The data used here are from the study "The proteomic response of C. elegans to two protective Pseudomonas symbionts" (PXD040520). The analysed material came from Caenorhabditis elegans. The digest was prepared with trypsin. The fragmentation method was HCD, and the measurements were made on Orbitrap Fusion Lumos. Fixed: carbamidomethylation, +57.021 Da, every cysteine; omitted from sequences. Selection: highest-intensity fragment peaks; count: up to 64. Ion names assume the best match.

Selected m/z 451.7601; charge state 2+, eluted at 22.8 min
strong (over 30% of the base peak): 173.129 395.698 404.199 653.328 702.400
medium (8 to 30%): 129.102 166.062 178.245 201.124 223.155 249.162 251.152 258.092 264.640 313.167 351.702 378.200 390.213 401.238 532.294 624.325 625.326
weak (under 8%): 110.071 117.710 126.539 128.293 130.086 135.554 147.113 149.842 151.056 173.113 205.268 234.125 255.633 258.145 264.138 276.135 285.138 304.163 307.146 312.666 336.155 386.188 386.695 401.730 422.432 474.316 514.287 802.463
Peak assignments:
- 173.129: a(2)
- 702.400: y(6)
- 404.199: y(3)
- 129.102: y(1)-H2O
- 532.294: y(4)
- 201.124: b(2)
- 258.092: internal PC
- 401.238: y(7)++
- 351.702: y(6)++
- 386.188: y(3)-H2O
- 258.145: b(3)
- 147.113: y(1)
- 307.146: y(2)
- 130.086: y(1)-NH3
Top candidate: TVGIKPCK [0.99]
Modified residues: only the fixed ones | Error: +0.1 ppm | Intensity explained: 55% | Backbone bonds with an ion: 7 of 7 | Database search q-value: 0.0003 | Taxon: Caenorhabditis elegans | Neutral mass: 901.506 Da | Order not fixed by the main ion series: none